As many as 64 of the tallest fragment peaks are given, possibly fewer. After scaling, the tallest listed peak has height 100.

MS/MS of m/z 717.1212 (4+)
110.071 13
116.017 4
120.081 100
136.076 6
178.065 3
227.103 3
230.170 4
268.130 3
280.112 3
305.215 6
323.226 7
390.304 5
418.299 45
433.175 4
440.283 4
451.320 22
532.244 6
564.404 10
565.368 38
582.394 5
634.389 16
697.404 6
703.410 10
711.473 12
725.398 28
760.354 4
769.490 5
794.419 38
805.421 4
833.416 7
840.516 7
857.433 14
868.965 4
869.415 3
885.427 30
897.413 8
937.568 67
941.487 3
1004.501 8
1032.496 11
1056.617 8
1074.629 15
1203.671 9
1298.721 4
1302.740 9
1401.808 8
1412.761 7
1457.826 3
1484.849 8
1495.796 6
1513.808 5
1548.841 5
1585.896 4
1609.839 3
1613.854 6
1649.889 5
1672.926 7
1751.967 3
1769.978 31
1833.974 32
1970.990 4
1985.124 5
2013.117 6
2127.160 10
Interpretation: [TMTpro]-LFC[Carbamidomethyl]C[Carbamidomethyl]FPSTM[Oxidation]VVEHPEFLK[TMTpro] 99%
PTMs: a TMTpro tag on the N-terminus, carbamidomethylation on C3, carbamidomethylation on C4, oxidation on M9 and a TMTpro tag on K18
Elemental formula: C119[13C]14H203N25[15N]4O34S3
Calculated monoisotopic mass: 2864.4560 Da
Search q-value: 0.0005
Source protein: Gelsolin (Gsn, A0A8I5ZZX4)
Position in protein: 4-21
Neutral mass: 2864.456 Da
Peak assignments: 120.081 -> Imm-F, 937.568 -> y5, 418.299 -> b1, 565.368 -> b2, 1833.974 -> y13, 1769.978 -> y13-CH4SO, 885.427 -> b4, 725.398 -> b3, 451.320 -> y1, 1074.629 -> y6, 857.433 -> a4, 110.071 -> Imm-H, 711.473 -> y3, 1032.496 -> b5, 564.404 -> y2, 1302.740 -> y8, 1203.671 -> y7, 1004.501 -> a5, 1056.617 -> y6-H2O, 1484.849 -> y10-CH4SO, 1401.808 -> y9, 1672.926 -> y12-CH4SO, 840.516 -> y4, 305.215 -> tag ion, 532.244 -> internal-PSTM[Oxidation]V, 697.404 -> a3, 1649.889 -> y11, 390.304 -> a1, 1548.841 -> y10, 868.965 -> y12++, 433.175 -> internal-PSTM[Oxidation], 1585.896 -> y11-CH4SO, 227.103 -> internal-PE

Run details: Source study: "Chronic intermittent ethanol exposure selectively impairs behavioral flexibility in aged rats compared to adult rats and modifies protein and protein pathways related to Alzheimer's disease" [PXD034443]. The sample was prepared from Rattus norvegicus. Sample conditions: material: hippocampus; time: aged (70 weeks old at start); tmt mix: ethanol gavage and water gavage rats; fraction: 13. Peptides were produced with trypsin as the protease. Source instrument: Q Exactive HF.